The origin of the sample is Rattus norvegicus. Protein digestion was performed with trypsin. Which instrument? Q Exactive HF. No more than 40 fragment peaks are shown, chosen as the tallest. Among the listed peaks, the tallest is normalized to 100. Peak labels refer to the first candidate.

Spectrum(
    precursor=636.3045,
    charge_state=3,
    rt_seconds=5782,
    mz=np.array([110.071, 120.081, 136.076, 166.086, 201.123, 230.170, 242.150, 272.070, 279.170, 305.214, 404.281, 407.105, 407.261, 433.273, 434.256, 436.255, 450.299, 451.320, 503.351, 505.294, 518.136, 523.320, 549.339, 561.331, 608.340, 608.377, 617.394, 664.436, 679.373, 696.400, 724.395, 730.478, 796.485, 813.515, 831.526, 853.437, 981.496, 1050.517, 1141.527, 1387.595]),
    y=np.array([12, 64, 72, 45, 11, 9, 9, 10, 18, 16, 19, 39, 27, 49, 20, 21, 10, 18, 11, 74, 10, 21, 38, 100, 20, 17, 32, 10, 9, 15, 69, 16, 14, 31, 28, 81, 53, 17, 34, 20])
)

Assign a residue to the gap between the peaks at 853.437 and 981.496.
The interval measures 128.059 and matches glutamine (Q), residue mass 128.059.

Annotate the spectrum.
y1 at 166.09 | y2 at 279.17 | b1 at 433.27 | b2 at 561.33 | b3 at 724.40 | b4 at 853.44 | b5 at 981.50 | b6 at 1141.53 | b8 at 1387.60 | a3 at 696.40 | int. LQ at 242.15 | int. C(+57.02)MD at 407.11 | immonium F at 120.08 | immonium Y at 136.08 | intact tag at 305.21

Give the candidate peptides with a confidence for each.
(+304.21)-QQYEQC(+57.02)MDLQLF
Confidence: 99%
Also possible: none found

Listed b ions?
b1, b2, b3, b4, b5, b6 and b8.

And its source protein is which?
Spectrin alpha chain, non-erythrocytic 1 (Sptan1, P16086), residues 461 to 472; the same sequence is also encoded elsewhere (other genes: 2).

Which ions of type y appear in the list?
y1 and y2.